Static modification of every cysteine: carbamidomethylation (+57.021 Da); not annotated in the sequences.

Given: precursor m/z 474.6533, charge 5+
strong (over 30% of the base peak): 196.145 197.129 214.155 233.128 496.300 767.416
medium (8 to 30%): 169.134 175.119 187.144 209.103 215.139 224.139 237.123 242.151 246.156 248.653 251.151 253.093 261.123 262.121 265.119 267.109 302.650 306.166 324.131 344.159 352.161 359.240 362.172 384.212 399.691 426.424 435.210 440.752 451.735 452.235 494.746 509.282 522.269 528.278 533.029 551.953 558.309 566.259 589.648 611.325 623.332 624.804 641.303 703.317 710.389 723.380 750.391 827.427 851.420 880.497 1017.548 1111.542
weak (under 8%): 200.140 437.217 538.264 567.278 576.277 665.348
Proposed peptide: QIPYTLAHDAIEHIGVDHLAR
Match confidence: 99%
Modified residues: none
Formula: C106H165N31O31
Calculated monoisotopic mass: 2368.2288 Da
Mass error: +0.6 ppm
Backbone bonds with an ion: 15 of 20
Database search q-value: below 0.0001
Protein: COP9 signalosome complex subunit 6 (EmuJ_000331200, A0A068Y0F5)
Position in protein: 163-183
Neutral mass: 2368.230 Da
Annotation: y1 = 175.119, y2 = 246.156, y3 = 359.240, y4 = 496.300, y4^2 = 248.653, y5 = 611.325, y5^2 = 306.166, y6 = 710.389, y7 = 767.416, y7^2 = 384.212, y8 = 880.497, y8^2 = 440.752, y9^2 = 509.282, y13^2 = 723.380, y14^3 = 528.278, y15^2 = 827.427, y15^3 = 551.953, y16^3 = 589.648, y17^3 = 623.332, y19^5 = 426.424, b2 = 242.151, y7-NH3 = 750.391, b2-H2O = 224.139, a2 = 214.155, int(TL-CO) = 187.144, int(TL-H2O) = 197.129, int(AH) = 209.103, int(TL) = 215.139, int(PY-CO) = 233.128, int(YT-CO) = 237.123, int(HI) = 251.151, int(HD) = 253.093, int(PY) = 261.123, int(YT) = 265.119, int(EH) = 267.109, int(AHD) = 324.131, int(PYT-H2O) = 344.159, int(VDH) = 352.161, int(PYT) = 362.172, int(LAHD) = 437.217

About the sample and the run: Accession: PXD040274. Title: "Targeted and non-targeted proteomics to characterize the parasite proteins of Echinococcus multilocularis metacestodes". The material is from Echinococcus multilocularis. Sample details: material: metacestode vesicle tissue; method: nanoLC C18, Q Exactive, data-dependent label-free. The sample was digested using trypsin. Spectra were acquired by HCD fragmentation.